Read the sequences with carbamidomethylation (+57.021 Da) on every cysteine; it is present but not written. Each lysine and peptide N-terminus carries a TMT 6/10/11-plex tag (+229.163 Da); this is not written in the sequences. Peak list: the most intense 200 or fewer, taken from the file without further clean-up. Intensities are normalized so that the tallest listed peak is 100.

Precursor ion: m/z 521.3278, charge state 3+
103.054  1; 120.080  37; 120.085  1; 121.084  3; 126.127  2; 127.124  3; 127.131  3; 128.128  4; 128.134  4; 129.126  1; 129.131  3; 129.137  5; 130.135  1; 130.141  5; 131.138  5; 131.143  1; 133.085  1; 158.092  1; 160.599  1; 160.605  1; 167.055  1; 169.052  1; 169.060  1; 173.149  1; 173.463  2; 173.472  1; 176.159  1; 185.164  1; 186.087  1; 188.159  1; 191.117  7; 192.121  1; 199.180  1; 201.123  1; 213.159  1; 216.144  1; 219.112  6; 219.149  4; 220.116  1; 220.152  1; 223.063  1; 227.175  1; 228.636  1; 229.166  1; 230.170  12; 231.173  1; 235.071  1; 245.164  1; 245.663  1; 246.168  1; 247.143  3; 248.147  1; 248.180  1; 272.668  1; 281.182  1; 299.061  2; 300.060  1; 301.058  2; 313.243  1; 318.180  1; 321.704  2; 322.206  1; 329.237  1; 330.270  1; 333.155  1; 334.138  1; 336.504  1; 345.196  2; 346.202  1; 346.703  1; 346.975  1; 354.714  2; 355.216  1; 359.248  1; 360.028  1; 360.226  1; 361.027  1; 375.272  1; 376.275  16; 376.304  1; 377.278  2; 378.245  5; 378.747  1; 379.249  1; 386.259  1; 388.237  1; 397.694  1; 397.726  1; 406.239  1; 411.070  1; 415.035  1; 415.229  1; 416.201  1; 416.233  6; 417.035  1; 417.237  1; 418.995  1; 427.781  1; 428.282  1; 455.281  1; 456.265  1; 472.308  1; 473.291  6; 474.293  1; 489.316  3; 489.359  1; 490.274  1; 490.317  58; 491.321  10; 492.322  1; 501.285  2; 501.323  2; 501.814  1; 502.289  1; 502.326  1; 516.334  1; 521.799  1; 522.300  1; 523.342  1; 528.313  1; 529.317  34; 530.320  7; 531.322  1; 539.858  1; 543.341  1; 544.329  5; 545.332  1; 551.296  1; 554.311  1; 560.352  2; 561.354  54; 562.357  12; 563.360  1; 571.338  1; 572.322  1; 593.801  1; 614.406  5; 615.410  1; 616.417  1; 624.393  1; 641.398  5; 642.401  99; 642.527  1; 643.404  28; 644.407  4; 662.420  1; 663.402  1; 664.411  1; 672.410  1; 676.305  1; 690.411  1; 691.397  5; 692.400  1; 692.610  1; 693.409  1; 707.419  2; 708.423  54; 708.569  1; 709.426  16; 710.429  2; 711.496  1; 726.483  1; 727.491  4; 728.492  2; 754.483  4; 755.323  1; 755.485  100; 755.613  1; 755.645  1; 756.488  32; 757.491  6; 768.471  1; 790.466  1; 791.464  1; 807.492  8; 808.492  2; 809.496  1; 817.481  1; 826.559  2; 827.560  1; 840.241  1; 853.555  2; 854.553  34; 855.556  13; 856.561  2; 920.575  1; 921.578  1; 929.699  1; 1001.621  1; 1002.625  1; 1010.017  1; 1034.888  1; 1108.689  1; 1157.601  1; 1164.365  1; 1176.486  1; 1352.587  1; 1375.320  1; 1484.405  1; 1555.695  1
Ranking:
* DALLLVFANK, probability 0.99
Molecular formula: C68[13C]8H126N14[15N]2O18 | Cleavages seen: 9 of 9 | Source protein: ADP-ribosylation factor (CTHT_0058060, G0SCQ5) | Organism: Chaetomium thermophilum | Neutral mass: 1560.962 Da
Identified fragments: 755.485 is b5 | 642.401 is b4 | 490.317 is y2 | 561.354 is y3 | 708.423 is y4 | 120.080 is imm F | 854.553 is b6 | 529.317 is b3 | 756.488 is b5 isotope | 643.404 is b4 isotope | 376.275 is y1 | 709.426 is y4 isotope | 855.556 is b6 isotope | 230.170 is whole tag | 562.357 is y3 isotope | 491.321 is y2 isotope | 807.492 is y5 | 191.117 is int(FA-CO) | 530.320 is b3 isotope | 416.233 is b2 | 219.112 is int(FA) | 473.291 is y2-NH3 | 757.491 is b5 2nd isotope | 129.137 is tag reporter | 130.141 is tag reporter | 691.397 is y4-NH3 | 614.406 is a4 | 544.329 is y3-NH3 | 131.138 is tag reporter | 219.149 is int(VF-CO) | 727.491 is a5 | 128.134 is tag reporter | 644.407 is b4 2nd isotope | 128.128 is tag reporter | 129.131 is tag reporter | 127.131 is tag reporter | 127.124 is tag reporter | 247.143 is int(VF) | 121.084 is imm F isotope | 126.127 is tag reporter | 710.429 is y4 2nd isotope | 501.323 is a3 | 856.561 is b6 2nd isotope | 808.492 is y5 isotope | 354.714 is y4++ | 377.278 is y1 isotope | 826.559 is a6 | 728.492 is a5 isotope | 345.196 is b1 | 563.360 is y3 2nd isotope | 692.400 is y4-NH3 isotope | 1001.621 is b7 | 474.293 is y2-NH3 isotope | 185.164 is int(LV-CO) | 231.173 is whole tag isotope | 213.159 is int(LV) | 388.237 is a2 | 472.308 is y2-H2O | 281.182 is y3++ | 690.411 is y4-H2O | 545.332 is y3-NH3 isotope | 920.575 is y6 | 543.341 is y3-H2O | 790.466 is y5-NH3 | 615.410 is a4 isotope | 492.322 is y2 2nd isotope | 272.668 is y3-NH3++ | 417.237 is b2 isotope | 355.216 is y4++ isotope | 809.496 is y5 2nd isotope | 192.121 is int(FA-CO) isotope | 1002.625 is b7 isotope | 333.155 is int(FAN) | 502.326 is a3 isotope | 245.663 is y2++ | 220.152 is int(VF-CO) isotope | 186.087 is int(AN) | 220.116 is int(FA) isotope | 531.322 is b3 2nd isotope | 827.560 is a6 isotope | 318.180 is int(VFA) | 130.135 is tag reporter | 921.578 is y6 isotope | 248.147 is int(VF) isotope | 227.175 is int(LL) | 359.248 is y1-NH3 | 129.126 is tag reporter | 131.143 is tag reporter | 360.226 is int(LVF) | 693.409 is y4-NH3 2nd isotope | 199.180 is int(LL-CO) | 616.417 is a4 2nd isotope | 158.092 is int(AN-CO) | 791.464 is y5-NH3 isotope | 624.393 is b4-H2O

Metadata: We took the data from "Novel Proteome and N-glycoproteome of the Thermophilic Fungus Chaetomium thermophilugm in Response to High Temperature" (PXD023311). The sample is from Thermochaetoides thermophila. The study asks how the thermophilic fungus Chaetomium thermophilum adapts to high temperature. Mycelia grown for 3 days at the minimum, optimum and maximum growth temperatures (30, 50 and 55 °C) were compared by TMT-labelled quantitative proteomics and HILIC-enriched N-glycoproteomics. Protein digestion was performed with trypsin. MS2 spectra: HCD, acquired on Q Exactive Plus.